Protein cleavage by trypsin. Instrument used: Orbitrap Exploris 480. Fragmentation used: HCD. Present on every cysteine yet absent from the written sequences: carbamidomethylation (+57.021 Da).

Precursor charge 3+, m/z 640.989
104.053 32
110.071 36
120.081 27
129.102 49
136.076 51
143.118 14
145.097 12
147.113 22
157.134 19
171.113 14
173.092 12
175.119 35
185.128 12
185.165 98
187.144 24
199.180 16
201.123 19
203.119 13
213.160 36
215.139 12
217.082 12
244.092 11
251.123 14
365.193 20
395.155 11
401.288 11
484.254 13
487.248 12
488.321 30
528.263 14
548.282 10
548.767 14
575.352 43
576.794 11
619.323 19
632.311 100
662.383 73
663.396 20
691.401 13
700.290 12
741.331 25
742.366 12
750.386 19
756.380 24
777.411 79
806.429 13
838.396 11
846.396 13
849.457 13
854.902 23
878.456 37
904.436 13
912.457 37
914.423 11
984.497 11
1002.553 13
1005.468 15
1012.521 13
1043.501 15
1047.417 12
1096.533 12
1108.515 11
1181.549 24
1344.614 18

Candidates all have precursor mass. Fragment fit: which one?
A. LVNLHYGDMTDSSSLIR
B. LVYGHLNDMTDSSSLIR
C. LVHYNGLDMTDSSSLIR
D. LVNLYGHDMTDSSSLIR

A, namely LVNLHYGDMTDSSSLIR.

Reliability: secure, 99%
Interpreted peaks: 104.053 is M immonium, 110.071 is H immonium, 136.076 is Y immonium, 175.119 is y1, 185.165 is a2, 201.123 is internal-SL, 213.160 is b2, 217.082 is internal-TD, 365.193 is internal-NLH, 401.288 is y3, 488.321 is y4, 575.352 is y5, 662.383 is y6, 741.331 is y13++, 777.411 is y7, 846.396 is y15-NH3++, 854.902 is y15++, 878.456 is y8, 904.436 is y16++, 912.457 is b8, 1043.501 is b9, 1181.549 is y11, 1344.614 is y12